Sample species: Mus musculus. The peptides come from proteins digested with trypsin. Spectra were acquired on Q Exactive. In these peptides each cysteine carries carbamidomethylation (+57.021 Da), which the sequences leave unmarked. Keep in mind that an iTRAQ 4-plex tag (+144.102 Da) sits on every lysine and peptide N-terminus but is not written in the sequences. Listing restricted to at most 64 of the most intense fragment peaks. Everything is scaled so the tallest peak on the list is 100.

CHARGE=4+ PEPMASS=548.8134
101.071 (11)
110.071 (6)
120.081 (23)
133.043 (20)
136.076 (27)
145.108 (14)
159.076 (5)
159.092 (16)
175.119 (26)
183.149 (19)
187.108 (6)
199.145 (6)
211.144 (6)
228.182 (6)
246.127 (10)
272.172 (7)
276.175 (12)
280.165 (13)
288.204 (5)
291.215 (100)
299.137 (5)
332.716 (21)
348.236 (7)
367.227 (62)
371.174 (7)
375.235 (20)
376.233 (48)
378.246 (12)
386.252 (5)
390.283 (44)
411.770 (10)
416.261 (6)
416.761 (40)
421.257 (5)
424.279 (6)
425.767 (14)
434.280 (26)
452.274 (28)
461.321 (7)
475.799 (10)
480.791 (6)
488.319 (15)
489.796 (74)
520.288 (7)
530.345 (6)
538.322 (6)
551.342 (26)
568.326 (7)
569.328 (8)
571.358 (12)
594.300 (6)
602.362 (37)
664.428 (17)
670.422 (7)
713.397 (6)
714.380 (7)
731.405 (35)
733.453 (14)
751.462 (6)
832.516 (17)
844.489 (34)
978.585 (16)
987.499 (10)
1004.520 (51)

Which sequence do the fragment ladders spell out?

The precursor's neutral mass is 2191.224 Da, given m/z 548.8134 and charge 4+.

Here is the y series, read from the C-terminus and starting from water plus a proton (19.018):
y1 175.119: +156.101 = R
y2 288.204: +113.085 = L/I
y3 375.235: +87.031 = S
y4 488.319: +113.084 = L/I
y5 602.362: +114.043 = N
y6 731.405: +129.043 = E
y7 844.489: +113.084 = L/I
y8 1004.520: +160.031 = C(+57.02)
Subtract the last y ion from the whole peptide (MH+): 1187.71 = a stretch of undetermined residues

Here is the b series, read from the N-terminus and starting from a proton (1.007):
b 452.274: +451.267 = a stretch of undetermined residues
b 551.342: +99.068 = V
b 664.428: +113.086 = L/I
b 751.462: +87.034 = S
b 978.585: +227.123 = a gap, perhaps A + R, or L/I + N, or Q + V

The complement of y 1004.520 lies 210.13 from b 978.585: a gap, perhaps L/I + P

Together the steps give [451.267 Da]VLS[227.123 Da][210.13 Da]CLENLSLR, with each open stretch written as its mass. Any L could be I.

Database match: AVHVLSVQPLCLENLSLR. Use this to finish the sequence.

451.267: (itraq4)-AVH, 451.267 by calculation
227.123: VQ, 227.127 by calculation
210.13: PL, 210.137 by calculation
Its calculated mass is 2191.227 Da, and the precursor gives 2191.224.

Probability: 99%
Matched peaks:
101.071: imm Q
110.071: imm H
133.043: imm C(cam)
145.108: whole tag
175.119: y1
183.149: int(PL-CO)
187.108: int(SV)
211.144: int(PL)
276.175: b4++
288.204: y2
332.716: b5++
367.227: b6-H2O++
371.174: int(PLC)
375.235: y3
376.233: b6++
416.761: b7-H2O++
424.279: a3
425.767: b7++
452.274: b3
480.791: b8-H2O++
488.319: y4
489.796: b8++
538.322: b9++
551.342: b4
602.362: y5
664.428: b5
713.397: y6-H2O
714.380: y6-NH3
731.405: y6
733.453: b6-H2O
751.462: b6
832.516: b7-H2O
844.489: y7
978.585: b8
987.499: y8-NH3
1004.520: y8